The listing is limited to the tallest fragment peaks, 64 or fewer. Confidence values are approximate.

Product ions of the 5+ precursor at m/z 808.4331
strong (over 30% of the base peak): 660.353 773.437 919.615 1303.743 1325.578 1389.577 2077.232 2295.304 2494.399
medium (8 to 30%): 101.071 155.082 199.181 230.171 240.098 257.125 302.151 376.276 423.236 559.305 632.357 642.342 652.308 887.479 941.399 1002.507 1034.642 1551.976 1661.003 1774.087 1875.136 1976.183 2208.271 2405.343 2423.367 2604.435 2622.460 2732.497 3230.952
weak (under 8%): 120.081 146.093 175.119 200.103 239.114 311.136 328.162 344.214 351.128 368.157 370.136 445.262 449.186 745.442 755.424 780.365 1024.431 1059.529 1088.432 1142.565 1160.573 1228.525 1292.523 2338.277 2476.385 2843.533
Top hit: (tmt)-NTNTINN(deam)GTQQQAQSMTTTIK(tmt)PGDDWK(tmt)K(tmt), probability 0.99
Molecular formula: C161[13C]16H289N43[15N]4O57S
Matched intensity: 67%
Bond coverage: 23 of 27
Source protein: Probable ATP-dependent RNA helicase DDX6 (DDX6, P26196)
Taxon: Homo sapiens
Neutral mass: 4037.129 Da
Residues whose order the peaks leave open: P22-D24, W26-K27
Peak assignments: {"y1": 376.276, "y3": 919.615, "y4": 1034.642, "y7": 1303.743, "y8": 1661.003, "y9": 1774.087, "y10": 1875.136, "y11": 1976.183, "y12": 2077.232, "y13": 2208.271, "y14": 2295.304, "y15": 2423.367, "y16": 2494.399, "y17": 2622.460, "b1": 344.214, "b2": 445.262, "b3": 559.305, "b4": 660.353, "b5": 773.437, "b6": 887.479, "b7": 1002.507, "b8": 1059.529, "b9": 1160.573, "y15-H2O": 2405.343, "y16-H2O": 2476.385, "y17-H2O": 2604.435, "y18-H2O": 2732.497, "b4-H2O": 642.342, "b5-H2O": 755.424, "b9-H2O": 1142.565, "a4": 632.357, "a5": 745.442, "internal-PG": 155.082, "internal-QA": 200.103, "internal-QQ": 257.125, "internal-QQA": 328.162, "immonium Q": 101.071, "tag ion": 230.171}

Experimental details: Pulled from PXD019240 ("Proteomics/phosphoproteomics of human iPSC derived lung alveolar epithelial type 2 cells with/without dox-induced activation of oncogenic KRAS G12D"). The sample was taken from Homo sapiens. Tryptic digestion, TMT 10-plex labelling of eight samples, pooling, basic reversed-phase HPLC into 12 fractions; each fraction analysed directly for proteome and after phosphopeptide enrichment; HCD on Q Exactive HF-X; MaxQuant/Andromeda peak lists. Sample details: strain: iPSC line with NKX2-1 GFP and SFTPC tdTomato reporters; material: iPSC-derived alveolar epithelial type 2 cells; genotype: doxycycline-inducible KRAS G12D in AAVS1; extract: whole proteome; tmt mix: doxycycline vs vehicle. The protease used was trypsin. Recorded on Q Exactive HF-X. The peak lists were processed by MaxQuant, which moves fragments of known charge to their 1+ m/z.